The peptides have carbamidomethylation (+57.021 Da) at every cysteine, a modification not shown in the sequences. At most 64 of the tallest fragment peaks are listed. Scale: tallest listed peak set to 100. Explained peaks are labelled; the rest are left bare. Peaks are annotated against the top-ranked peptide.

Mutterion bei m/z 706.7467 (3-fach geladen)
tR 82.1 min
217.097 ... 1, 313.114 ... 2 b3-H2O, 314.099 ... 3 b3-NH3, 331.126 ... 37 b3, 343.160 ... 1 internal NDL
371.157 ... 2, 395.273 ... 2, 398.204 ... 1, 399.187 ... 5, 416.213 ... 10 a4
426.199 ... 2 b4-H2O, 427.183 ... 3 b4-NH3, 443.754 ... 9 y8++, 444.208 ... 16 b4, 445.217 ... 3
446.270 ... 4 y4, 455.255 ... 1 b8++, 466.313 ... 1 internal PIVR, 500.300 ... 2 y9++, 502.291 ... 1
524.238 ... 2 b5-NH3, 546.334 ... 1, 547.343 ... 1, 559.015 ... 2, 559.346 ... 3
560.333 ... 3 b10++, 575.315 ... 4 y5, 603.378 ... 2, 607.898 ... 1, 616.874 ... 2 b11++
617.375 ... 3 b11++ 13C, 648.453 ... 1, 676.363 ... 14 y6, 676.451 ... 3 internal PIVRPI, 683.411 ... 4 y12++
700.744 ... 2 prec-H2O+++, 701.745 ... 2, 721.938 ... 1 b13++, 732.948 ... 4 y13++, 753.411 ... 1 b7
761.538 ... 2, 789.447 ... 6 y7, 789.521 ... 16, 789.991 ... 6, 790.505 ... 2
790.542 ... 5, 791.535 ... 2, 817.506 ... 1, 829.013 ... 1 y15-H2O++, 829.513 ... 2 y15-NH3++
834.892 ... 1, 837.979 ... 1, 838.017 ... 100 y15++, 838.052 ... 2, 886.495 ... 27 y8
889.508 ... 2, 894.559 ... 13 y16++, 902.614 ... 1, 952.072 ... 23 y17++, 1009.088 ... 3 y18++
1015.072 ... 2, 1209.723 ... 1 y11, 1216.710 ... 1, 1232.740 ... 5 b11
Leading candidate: TNDLPIVRPIIPLTQ[Deamidated]SIAR
Match confidence: firm
Alternatives: -
Mods: deamidation on Q15
Chemical formula: C95H164N26O28
Calculated monoisotopic mass: 2117.2208 Da
Error: -1.2 ppm
Bonds covered: 13 of 18
Observed mass: 2117.218 Da
Residues whose order the peaks leave open: P5-I6, P9-I10, S16-R19

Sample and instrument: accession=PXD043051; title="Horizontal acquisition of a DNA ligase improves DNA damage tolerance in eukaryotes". Biological source: Adineta vaga. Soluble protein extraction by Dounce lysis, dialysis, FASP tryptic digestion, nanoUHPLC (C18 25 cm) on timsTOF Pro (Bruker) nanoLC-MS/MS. The sample: material: whole animal soluble protein extract. The enzyme used for digestion was trypsin. Data were collected on timsTOF Pro.